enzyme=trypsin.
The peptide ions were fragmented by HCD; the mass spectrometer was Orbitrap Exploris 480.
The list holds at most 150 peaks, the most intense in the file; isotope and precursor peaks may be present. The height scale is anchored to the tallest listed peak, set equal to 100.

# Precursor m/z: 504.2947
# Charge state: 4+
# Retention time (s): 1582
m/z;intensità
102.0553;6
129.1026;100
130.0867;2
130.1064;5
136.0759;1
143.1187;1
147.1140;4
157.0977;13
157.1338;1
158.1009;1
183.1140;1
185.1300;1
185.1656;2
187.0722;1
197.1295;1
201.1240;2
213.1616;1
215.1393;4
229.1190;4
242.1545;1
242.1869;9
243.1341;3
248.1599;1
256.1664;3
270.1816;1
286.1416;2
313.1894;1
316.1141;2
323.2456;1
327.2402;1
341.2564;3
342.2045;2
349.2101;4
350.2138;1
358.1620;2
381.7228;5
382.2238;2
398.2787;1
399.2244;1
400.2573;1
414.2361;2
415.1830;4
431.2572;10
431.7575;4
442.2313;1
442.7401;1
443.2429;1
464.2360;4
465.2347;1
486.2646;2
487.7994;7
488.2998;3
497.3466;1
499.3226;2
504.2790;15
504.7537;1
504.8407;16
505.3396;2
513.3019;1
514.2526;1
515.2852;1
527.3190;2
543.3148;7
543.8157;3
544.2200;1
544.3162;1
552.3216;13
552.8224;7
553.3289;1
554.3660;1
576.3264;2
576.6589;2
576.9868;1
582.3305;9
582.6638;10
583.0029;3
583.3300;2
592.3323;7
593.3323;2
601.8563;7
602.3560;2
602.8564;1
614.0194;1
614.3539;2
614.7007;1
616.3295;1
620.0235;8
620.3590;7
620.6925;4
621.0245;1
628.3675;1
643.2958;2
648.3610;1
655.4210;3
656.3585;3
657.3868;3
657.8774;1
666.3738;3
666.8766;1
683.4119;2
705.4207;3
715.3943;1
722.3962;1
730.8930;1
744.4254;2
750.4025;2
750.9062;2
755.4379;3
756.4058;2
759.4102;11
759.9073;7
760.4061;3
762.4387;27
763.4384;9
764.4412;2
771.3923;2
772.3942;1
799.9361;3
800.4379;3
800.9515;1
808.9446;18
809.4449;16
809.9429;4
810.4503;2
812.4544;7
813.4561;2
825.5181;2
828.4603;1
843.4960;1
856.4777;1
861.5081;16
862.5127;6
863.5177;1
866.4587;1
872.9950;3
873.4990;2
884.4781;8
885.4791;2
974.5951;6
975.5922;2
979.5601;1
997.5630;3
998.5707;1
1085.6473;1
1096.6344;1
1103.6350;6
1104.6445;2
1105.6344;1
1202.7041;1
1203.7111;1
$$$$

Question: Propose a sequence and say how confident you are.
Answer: GVIKVGEEVEIVGIKDTTK
Assignment confidence: near certain, 99%

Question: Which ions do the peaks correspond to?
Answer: y1 at 147.1140, y2 at 248.1599, y3 at 349.2101, y4 at 464.2360, y5 at 592.3323, y6 at 705.4207, y7 at 762.4387, y7++ at 381.7228, y8 at 861.5081, y8++ at 431.2572, y9 at 974.5951, y9++ at 487.7994, y10 at 1103.6350, y10++ at 552.3216, y11 at 1202.7041, y11++ at 601.8563, y12++ at 666.3738, y13++ at 730.8930, y14++ at 759.4102, y15++ at 808.9446, y16++ at 872.9950, y16+++ at 582.3305, y17+++ at 620.0235, b2 at 157.0977, b3 at 270.1816, b4 at 398.2787, b5 at 497.3466, b6 at 554.3660, b7 at 683.4119, b8 at 812.4544, y1-NH3 at 130.0867, y7-H2O at 744.4254, y8-H2O at 843.4960, y10-H2O++ at 543.3148, y14-H2O++ at 750.4025, y15-H2O++ at 799.9361, a2 at 129.1026, a3 at 242.1869, a7 at 655.4210, internal-VI-CO at 185.1656, internal-GE at 187.0722, internal-EV-CO at 201.1240, internal-VI at 213.1616, internal-EI-CO at 215.1393, internal-EV at 229.1190, internal-EI at 243.1341, internal-VGE at 286.1416, internal-GEE at 316.1141, internal-VIK at 341.2564, internal-VEI at 342.2045, internal-EEV at 358.1620, internal-EIVG at 399.2244, internal-KVGE at 414.2361, internal-VGEE at 415.1830, imm. E at 102.0553, a2 isotope at 130.1064, b2 isotope at 158.1009, y3 isotope at 350.2138, y7++ isotope at 382.2238, y8++ isotope at 431.7575, y4 isotope at 465.2347, y9++ isotope at 488.2998, y10-H2O++ isotope at 543.8157, y10-H2O++ 2nd isotope at 544.3162, y10++ isotope at 552.8224, y10++ 2nd isotope at 553.3289, y16+++ isotope at 582.6638, y16+++ 2nd isotope at 583.0029, y5 isotope at 593.3323, y11++ isotope at 602.3560, y11++ 2nd isotope at 602.8564, y17+++ isotope at 620.3590, y17+++ 2nd isotope at 620.6925, y17+++ 3rd isotope at 621.0245, y12++ isotope at 666.8766, y14-H2O++ isotope at 750.9062, y14++ isotope at 759.9073, y14++ 2nd isotope at 760.4061, y7 isotope at 763.4384, y7 2nd isotope at 764.4412, y15-H2O++ isotope at 800.4379, y15++ isotope at 809.4449, y15++ 2nd isotope at 809.9429, y15++ 3rd isotope at 810.4503, b8 isotope at 813.4561, y8 isotope at 862.5127, y8 2nd isotope at 863.5177, y16++ isotope at 873.4990, y9 isotope at 975.5922, y10 isotope at 1104.6445, y11 isotope at 1203.7111

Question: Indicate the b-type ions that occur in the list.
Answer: b2, b3, b4, b5, b6, b7 and b8.